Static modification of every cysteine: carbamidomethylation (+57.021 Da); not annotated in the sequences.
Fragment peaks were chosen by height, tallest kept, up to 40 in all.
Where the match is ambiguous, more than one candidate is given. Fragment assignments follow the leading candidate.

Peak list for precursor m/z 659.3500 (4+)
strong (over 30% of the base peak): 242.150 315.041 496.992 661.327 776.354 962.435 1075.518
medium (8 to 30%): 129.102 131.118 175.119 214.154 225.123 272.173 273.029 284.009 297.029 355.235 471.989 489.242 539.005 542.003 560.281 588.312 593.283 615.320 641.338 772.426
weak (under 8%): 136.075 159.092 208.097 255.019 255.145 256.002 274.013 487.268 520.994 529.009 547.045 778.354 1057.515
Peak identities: y1 175.119 | y4 489.242 | y5 560.281 | y6 661.327 | y7 776.354 | y8 962.435 | y9 1075.518 | y9-H2O 1057.515 | y10-H2O++ 593.283 | int. LQ-CO 214.154 | int. LQ 242.150 | int. LQL 355.235 | Imm-W 159.092
Hits:
- KTLLVDNKCFVLQLWDTAGQER (90%)
Modifications: only the fixed ones
Calculated mass: 2633.3636 Da
Share of listed intensity explained: 56%
Backbone bonds with an ion: 7 of 21
Species: Homo sapiens
Neutral mass: 2633.371 Da

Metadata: Species: Homo sapiens. Fragmentation technique: HCD.